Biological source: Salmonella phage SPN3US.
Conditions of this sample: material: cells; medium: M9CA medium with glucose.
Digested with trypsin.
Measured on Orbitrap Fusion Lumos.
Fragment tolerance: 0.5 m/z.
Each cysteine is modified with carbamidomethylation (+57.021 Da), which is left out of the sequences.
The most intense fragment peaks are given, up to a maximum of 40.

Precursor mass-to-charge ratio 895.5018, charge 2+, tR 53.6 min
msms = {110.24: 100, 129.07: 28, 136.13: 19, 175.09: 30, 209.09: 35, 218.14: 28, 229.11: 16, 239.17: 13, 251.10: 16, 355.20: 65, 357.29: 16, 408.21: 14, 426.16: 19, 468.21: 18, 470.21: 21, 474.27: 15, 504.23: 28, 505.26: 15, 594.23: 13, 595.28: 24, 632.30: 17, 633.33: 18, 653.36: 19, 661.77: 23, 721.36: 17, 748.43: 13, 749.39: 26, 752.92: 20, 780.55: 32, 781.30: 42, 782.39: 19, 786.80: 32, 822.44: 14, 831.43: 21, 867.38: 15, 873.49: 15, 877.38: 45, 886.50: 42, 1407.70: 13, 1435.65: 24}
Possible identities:
1. LGDSIDGQRPLAVIHAK: 95%
Elemental formula: C78H132N24O24 | Monoisotopic mass: 1788.9846 Da | Precursor error: +2.5 ppm | Intensity explained: 42% | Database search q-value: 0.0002
Interpreted peaks: [(110.24, "immonium H"), (355.20, "y3"), (886.50, "p-H2O(2+)"), (218.14, "y2"), (129.07, "y1-H2O"), (595.28, "y11(2+)"), (1435.65, "b14"), (661.77, "b13(2+)"), (831.43, "y8-NH3"), (752.92, "y14(2+)"), (468.21, "y4 or b5-H2O"), (822.44, "b16(2+)"), (1407.70, "a14")]